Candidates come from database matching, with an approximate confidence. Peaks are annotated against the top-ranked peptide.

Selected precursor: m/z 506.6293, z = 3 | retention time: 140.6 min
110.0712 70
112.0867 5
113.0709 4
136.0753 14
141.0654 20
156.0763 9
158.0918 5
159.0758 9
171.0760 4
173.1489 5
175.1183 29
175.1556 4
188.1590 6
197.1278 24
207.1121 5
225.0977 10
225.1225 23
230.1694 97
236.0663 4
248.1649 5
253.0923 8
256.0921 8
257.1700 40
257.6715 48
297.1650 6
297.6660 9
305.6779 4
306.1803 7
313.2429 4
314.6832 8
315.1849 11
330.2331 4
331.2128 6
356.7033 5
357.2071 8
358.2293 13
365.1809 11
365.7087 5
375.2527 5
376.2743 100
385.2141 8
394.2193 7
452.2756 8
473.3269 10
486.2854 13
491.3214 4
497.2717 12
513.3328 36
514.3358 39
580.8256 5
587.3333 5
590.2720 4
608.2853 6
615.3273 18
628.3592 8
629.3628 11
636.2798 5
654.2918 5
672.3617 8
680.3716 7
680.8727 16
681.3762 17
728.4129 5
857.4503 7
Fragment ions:
m/z 175.12: y1 +R
m/z 331.21: y3(2+) +K(+229.16)E
m/z 452.28: y5(2+) +LE
m/z 580.83: y7(2+) +QE
m/z 358.23: b1 +(+229.16)-Q
m/z 486.29: b2 +Q
m/z 615.33: b3 +E
m/z 728.41: b4 +L
m/z 857.45: b5 +E
m/z 158.09: y1-17
m/z 330.23: a1
m/z 587.33: a3
m/z 112.09: imm(R-17)
m/z 230.17: cleaved tag
Peptide: (+229.16)-QQELEK(+229.16)ER, probable
Error: +3.0 ppm
Explained intensity: 24%
Bonds covered: 6 of 7
Organism: Chlamydomonas reinhardtii
Measured neutral mass: 1516.866 Da

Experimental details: Sample species: Chlamydomonas reinhardtii. Flagella proteins separated by SDS-PAGE, in-gel trypsin digestion, TMT 6-plex labelling, high-pH reversed-phase fractionation (8 fractions) or Fe-NTA phosphopeptide enrichment; nanoLC C18 on Q Exactive Plus or Orbitrap Fusion. Conditions of this sample: method: TMT 6-plex, Q Exactive Plus. The sample was digested using trypsin. Acquired with HCD fragmentation.